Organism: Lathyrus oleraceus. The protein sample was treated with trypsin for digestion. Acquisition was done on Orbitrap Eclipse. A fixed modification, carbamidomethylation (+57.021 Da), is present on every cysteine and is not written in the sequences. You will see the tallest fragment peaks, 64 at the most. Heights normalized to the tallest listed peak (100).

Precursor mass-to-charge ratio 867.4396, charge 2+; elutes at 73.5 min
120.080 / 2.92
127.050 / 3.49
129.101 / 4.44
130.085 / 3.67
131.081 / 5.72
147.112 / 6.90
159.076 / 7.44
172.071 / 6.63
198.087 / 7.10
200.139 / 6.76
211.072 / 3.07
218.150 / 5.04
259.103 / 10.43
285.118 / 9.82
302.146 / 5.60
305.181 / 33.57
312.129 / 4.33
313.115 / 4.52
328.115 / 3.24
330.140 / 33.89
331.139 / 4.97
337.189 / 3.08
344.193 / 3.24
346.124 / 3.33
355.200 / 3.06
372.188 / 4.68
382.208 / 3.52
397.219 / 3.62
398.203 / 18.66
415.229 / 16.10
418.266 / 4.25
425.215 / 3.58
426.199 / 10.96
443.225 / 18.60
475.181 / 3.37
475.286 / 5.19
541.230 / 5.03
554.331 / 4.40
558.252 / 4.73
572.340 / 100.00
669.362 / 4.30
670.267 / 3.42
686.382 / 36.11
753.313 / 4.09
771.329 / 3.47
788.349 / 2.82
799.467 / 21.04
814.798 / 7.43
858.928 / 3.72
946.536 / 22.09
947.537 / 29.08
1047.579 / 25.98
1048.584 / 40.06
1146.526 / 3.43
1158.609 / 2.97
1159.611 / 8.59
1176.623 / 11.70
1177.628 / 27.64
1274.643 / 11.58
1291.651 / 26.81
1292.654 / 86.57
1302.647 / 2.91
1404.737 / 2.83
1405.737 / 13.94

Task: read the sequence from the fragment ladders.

The neutral mass is 1732.865 Da for the 2+ precursor at m/z 867.4396.

y series, C-terminal residue first, counted from water plus a proton (19.018):
y1 147.112: +128.094 = K
y2 218.150: +71.038 = A
y3 305.181: +87.031 = S
y4 418.266: +113.085 = L/I
y5 475.286: +57.020 = G
y6 572.340: +97.054 = P
y7 686.382: +114.042 = N
y8 799.467: +113.085 = L/I
y9 946.536: +147.069 = F
y10 1047.579: +101.043 = T
y11 1176.623: +129.044 = E
y12 1291.651: +115.028 = D
y13 1404.737: +113.086 = L/I
Step from the last y ion to MH+: 329.13 = an unread stretch

The b ladder begins at 1.007 (a proton) and is read from the N-terminus:
b2 159.076: +158.069 = a gap that could be A + S, or G + T
b4 330.140: +171.064 = a gap that could be G + N
b5 443.225: +113.085 = L/I
b6 558.252: +115.027 = D

Partial sequence: [158.069][171.064]LDETFLNPGLSAK. I and L are not distinguished.

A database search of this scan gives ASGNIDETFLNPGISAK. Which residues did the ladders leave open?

AS accounts for the 158.069 gap (calc. 158.069).
GN accounts for the 171.064 gap (calc. 171.064).
Its calculated mass is 1732.863 Da, and the precursor gives 1732.865.

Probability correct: 99%
Fragment ions: 572.340 (y6), 686.382 (y7), 330.140 (b4), 305.181 (y3), 1291.651 (y12), 1047.579 (y10), 946.536 (y9), 799.467 (y8), 443.225 (b5), 415.229 (a5), 1176.623 (y11), 426.199 (b5-NH3), 259.103 (internal SGN), 159.076 (b2), 198.087 (b3-H2O), 147.112 (y1), 200.139 (y2-H2O), 172.071 (internal GN), 131.081 (a2), 302.146 (a4), 475.286 (y5), 218.150 (y2), 541.230 (b6-NH3), 558.252 (b6), 372.188 (internal SGNI), 313.115 (b4-NH3), 129.101 (y1-H2O), 554.331 (y6-H2O), 312.129 (b4-H2O), 669.362 (y7-NH3), 418.266 (y4), 858.928 (precursor-NH3++), 130.085 (y1-NH3), 425.215 (b5-H2O), 382.208 (internal LNPG), 670.267 (b7-NH3), 346.124 (internal DET), 328.115 (internal DET-H2O), 355.200 (internal PGIS), 1158.609 (y11-H2O), 120.080 (imm F), 1404.737 (y13)